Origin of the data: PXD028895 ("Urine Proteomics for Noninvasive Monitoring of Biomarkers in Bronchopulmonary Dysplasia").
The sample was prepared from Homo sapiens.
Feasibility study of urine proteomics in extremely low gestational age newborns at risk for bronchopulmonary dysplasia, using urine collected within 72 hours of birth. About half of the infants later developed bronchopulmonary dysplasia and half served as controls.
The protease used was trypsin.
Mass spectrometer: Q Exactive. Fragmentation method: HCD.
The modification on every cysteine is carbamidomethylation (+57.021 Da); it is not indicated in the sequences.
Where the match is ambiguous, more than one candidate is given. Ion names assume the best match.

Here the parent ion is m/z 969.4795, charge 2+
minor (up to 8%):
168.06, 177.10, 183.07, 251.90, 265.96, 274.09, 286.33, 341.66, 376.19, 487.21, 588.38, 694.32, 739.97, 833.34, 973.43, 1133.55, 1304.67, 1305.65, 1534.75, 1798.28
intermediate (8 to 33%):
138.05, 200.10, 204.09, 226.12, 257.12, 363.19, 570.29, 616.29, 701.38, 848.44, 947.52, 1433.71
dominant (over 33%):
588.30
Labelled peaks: y3 = 363.19 | y5 = 588.30 | y6 = 701.38 | y7 = 848.44 | y8 = 947.52 | y11 = 1304.67 | y12 = 1433.71 | y13 = 1534.75 | b2 = 200.10 | b3 = 257.12 | y5-H2O = 570.29 | b2-NH3 = 183.07 | int. PQ = 226.12
Call: AQGFTEDT(fo)IVFLPQTDK (probable)
Chemical formula: C87H132N20O30
Calculated mass: 1936.9418 Da
Intensity explained: 64%
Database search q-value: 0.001
Species: Homo sapiens